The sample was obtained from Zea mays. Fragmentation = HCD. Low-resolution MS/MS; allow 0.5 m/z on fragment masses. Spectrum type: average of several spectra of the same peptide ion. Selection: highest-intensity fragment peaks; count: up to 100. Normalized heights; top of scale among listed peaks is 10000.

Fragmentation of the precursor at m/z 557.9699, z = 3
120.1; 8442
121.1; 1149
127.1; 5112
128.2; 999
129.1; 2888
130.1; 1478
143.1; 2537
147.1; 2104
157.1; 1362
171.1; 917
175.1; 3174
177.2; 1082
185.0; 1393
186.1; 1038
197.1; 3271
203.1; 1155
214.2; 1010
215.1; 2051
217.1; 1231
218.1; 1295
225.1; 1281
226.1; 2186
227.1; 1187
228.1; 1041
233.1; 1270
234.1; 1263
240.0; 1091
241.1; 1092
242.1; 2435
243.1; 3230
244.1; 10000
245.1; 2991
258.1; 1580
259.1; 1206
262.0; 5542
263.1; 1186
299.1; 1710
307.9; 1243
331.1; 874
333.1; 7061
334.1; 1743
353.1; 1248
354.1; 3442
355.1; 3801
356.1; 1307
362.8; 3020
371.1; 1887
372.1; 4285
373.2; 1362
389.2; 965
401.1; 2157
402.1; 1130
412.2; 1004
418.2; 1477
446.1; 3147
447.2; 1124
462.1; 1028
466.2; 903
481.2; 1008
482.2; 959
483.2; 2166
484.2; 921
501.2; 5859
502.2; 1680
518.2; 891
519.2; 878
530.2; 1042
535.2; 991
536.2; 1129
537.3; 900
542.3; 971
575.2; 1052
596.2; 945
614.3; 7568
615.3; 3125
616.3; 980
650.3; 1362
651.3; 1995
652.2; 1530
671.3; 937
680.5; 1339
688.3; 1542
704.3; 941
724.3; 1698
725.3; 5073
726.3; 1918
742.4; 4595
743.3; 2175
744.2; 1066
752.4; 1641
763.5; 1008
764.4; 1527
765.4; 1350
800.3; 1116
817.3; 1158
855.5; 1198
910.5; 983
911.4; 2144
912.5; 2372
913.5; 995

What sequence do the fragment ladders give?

The neutral mass is 1670.888 Da for the 3+ precursor at m/z 557.9699.

From a start of water plus a proton (19.018), the y ions read from the C-terminal end:
y1 147.1: +128.1 = K/Q
y2 244.1: +97.0 = P
y3 372.1: +128.0 = K/Q
y4 501.2: +129.1 = E
y5 614.3: +113.1 = L/I
y6 742.4: +128.1 = K/Q
y7 855.5: +113.1 = L/I
The last y ion falls 816.4 short of MH+, which corresponds to an open gap

b-ion ladder, read starting at the N-terminus, from a single proton (1.007):
b2 262.0: +261.0 = a gap that fits F + N, or M(+15.99) + N (order open)
b3 333.1: +71.1 = A
b4 446.1: +113.0 = L/I
b6 688.3: +242.2 = a gap that fits E + L/I, or K/Q + N (order open)
b7 817.3: +129.0 = E

From these steps alone: [261.0 Da]AL[242.2 Da]EL(K/Q)LE(K/Q)P(K/Q). Read L as L or I.

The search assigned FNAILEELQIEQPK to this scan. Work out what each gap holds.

261.0: FN, 261.111 by calculation
242.2: LE, 242.127 by calculation
Total: 1670.888 Da calculated, 1670.888 Da from the precursor.

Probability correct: 99%
Ions assigned:
m/z 147.1: y1
m/z 244.1: y2
m/z 372.1: y3
m/z 501.2: y4
m/z 614.3: y5
m/z 742.4: y6
m/z 855.5: y7
m/z 262.0: b2
m/z 333.1: b3
m/z 446.1: b4
m/z 688.3: b6
m/z 817.3: b7
m/z 226.1: y2-H2O
m/z 354.1: y3-H2O
m/z 483.2: y4-H2O
m/z 724.3: y6-H2O
m/z 725.3: y6-NH3
m/z 542.3: b5-NH3
m/z 671.3: b6-NH3
m/z 120.1: immonium F
m/z 373.2: y3 13C
m/z 447.2: b4 13C
m/z 502.2: y4 13C
m/z 615.3: y5 13C
m/z 726.3: y6-NH3 13C
m/z 743.3: y6 13C